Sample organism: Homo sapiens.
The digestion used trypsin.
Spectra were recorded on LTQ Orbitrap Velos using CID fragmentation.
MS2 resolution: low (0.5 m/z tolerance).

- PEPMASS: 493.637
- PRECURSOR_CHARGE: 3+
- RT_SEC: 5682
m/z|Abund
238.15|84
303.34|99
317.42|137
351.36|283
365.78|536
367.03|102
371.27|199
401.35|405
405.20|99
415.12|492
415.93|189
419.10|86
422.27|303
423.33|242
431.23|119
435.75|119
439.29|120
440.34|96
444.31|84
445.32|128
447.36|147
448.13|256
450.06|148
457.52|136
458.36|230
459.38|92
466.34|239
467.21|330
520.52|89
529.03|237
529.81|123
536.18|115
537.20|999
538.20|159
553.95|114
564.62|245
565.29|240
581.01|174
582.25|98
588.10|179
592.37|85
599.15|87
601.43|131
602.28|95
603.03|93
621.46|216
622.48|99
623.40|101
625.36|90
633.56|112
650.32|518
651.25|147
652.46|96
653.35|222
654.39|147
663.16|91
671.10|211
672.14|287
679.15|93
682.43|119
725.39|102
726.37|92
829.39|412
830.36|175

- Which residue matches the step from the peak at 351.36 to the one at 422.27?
  The gap amounts to 70.91; the matching residue is alanine (A) at residue mass 71.04.

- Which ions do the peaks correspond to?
  y2 +GR[+6.0201] (238.15), y3 +L (351.36), y4 +A (422.27), y5 +D (537.20), y6 +L (650.32), b3 +LYR[+6.0201] (439.29), b4 +P (536.18), b6 2+ +PP (365.78), b7 +V (829.39), b7 2+ (415.12), b11 2+ (621.46), y5 isotope (538.20), y6 isotope (651.25), b7 isotope (830.36)

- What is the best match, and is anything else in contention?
  LYR[+6.0201]PPPVLDALGR[+6.0201] (prob. 99%)

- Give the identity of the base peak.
  At m/z 537.20: y5, corresponding to the last 5 residues (DALGR), charge 1+.